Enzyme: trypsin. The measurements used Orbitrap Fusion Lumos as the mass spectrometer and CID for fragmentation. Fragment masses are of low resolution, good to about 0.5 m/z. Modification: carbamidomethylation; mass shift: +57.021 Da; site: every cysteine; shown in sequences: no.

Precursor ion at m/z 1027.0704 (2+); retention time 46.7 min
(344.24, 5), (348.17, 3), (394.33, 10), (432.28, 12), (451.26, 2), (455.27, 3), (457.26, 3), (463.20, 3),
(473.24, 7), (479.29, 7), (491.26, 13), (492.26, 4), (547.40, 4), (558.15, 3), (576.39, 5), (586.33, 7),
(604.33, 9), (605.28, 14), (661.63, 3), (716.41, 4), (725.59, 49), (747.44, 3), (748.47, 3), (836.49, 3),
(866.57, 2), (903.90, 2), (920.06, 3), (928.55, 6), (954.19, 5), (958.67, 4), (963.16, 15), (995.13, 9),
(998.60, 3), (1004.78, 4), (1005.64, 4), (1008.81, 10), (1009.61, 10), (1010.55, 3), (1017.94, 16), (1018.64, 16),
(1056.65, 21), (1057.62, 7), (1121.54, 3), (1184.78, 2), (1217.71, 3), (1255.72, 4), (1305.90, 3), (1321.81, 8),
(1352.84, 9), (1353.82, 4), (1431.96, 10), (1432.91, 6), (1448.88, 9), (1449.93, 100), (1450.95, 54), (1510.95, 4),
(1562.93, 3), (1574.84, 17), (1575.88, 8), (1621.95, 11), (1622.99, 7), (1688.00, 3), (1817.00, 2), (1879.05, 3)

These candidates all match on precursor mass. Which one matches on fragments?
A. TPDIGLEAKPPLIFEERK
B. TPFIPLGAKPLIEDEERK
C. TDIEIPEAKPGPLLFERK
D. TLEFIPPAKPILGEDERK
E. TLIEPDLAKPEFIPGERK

D, namely TLEFIPPAKPILGEDERK.

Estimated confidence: firm, 99%
Annotation: 432.28 -> y3; 547.40 -> y4; 1056.65 -> y9; 1184.78 -> y10; 1255.72 -> y11; 1352.84 -> y12; 1449.93 -> y13; 725.59 -> y13^2; 1562.93 -> y14; 920.06 -> y16^2; 344.24 -> b3; 491.26 -> b4; 604.33 -> b5; 1621.95 -> b15; 716.41 -> y6-NH3; 473.24 -> b4-H2O; 586.33 -> b5-H2O; 576.39 -> a5; 1879.05 -> a17; 1017.94 -> precursor-H2O^2; 492.26 -> b4 iso1; 1057.62 -> y9 iso1; 1353.82 -> y12 iso1; 1450.95 -> y13 iso1; 1622.99 -> b15 iso1